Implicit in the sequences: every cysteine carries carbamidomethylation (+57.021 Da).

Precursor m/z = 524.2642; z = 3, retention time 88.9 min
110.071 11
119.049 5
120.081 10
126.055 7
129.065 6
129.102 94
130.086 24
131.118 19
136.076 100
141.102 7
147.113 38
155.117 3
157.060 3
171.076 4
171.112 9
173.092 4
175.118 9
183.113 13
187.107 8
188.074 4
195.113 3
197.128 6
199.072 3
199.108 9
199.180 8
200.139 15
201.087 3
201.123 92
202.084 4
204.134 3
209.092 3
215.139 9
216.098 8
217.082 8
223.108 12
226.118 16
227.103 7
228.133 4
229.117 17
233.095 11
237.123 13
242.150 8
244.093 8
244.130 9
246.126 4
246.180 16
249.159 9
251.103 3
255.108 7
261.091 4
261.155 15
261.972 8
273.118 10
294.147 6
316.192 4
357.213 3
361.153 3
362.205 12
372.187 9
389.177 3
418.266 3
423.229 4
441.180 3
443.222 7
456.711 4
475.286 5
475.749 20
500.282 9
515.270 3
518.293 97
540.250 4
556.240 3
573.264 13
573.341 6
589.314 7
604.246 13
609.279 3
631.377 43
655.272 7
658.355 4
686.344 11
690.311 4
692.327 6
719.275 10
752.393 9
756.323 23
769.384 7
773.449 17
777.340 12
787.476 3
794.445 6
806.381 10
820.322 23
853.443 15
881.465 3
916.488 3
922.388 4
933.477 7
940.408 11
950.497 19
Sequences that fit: {"MKETAESYIGSQVK": "90%"}
Modified residues: none
Molecular formula: C67H111N17O24S
Calculated mass: 1569.7709 Da
Precursor error: -0.1 ppm
Share of listed intensity explained: 40%
Precursor neutral mass: 1569.771 Da
Order not shown by the fragments: M1-E6, G10-Q12
Labelled peaks: Imm-Y at 136.08, y5 at 518.29, y1-H2O at 129.10, y6 at 631.38, y1 at 147.11, y1-NH3 at 130.09, y2 at 246.18, b7 at 777.34, b8 at 940.41, internal GSQ at 273.12, internal GSQV at 372.19, y5-H2O at 500.28, internal GSQ-H2O at 255.11, y7 at 794.45, b8-H2O at 922.39, y6 2+ at 316.19, b6 at 690.31, y8 at 881.47, y3-NH3 at 357.21, b7 2+ at 389.18

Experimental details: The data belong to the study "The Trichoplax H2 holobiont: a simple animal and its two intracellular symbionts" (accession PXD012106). Material from Trichoplax sp. H2 was analysed. Digestion protease: trypsin. MS instrument: Q Exactive | fragmentation: HCD.